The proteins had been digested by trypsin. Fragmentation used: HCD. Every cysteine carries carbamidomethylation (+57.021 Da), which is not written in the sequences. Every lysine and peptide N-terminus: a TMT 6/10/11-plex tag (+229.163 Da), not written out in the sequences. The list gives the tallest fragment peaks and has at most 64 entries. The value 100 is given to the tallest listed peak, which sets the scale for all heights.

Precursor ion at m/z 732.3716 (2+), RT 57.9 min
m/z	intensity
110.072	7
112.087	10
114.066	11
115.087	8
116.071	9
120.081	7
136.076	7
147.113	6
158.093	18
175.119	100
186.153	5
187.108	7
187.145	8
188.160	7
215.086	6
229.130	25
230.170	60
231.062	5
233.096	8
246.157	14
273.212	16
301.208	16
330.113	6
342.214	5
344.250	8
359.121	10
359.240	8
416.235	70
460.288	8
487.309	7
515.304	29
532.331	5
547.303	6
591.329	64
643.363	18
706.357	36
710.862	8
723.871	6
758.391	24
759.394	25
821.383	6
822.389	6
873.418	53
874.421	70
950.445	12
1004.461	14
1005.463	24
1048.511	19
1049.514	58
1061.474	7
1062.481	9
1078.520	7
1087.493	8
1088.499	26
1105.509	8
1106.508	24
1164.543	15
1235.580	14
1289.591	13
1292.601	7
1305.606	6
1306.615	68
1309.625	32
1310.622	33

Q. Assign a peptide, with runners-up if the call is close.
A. {"ADVQDDMTIAR": 0.99}

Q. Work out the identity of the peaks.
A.
  175.119 y1
  416.235 b2
  591.329 y5
  230.170 tag ion
  873.418 b6
  706.357 y6
  515.304 b3
  229.130 y2-17
  758.391 b5
  1048.511 y9
  158.093 y1-17
  643.363 b4
  273.212 a1
  301.208 b1
  1004.461 b7
  246.157 y2
  112.087 Imm-R-17
  359.121 QDD internal
  1087.493 b8-18
  460.288 y4
  233.096 MT internal
  359.240 y3
  1105.509 b8
  487.309 a3
  215.086 MT-18 internal
  821.383 y7
  231.062 DD internal
  342.214 y3-17

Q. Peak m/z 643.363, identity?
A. Ion: b4. m/z: 643.363. Corresponds to the first 4 residues (ADVQ), charge 1+.

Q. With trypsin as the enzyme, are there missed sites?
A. Missed cleavages: none.

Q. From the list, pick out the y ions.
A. y1, y2, y3, y4, y5, y6, y7 and y9.

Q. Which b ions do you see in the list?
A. b1, b2, b3, b4, b5, b6, b7 and b8.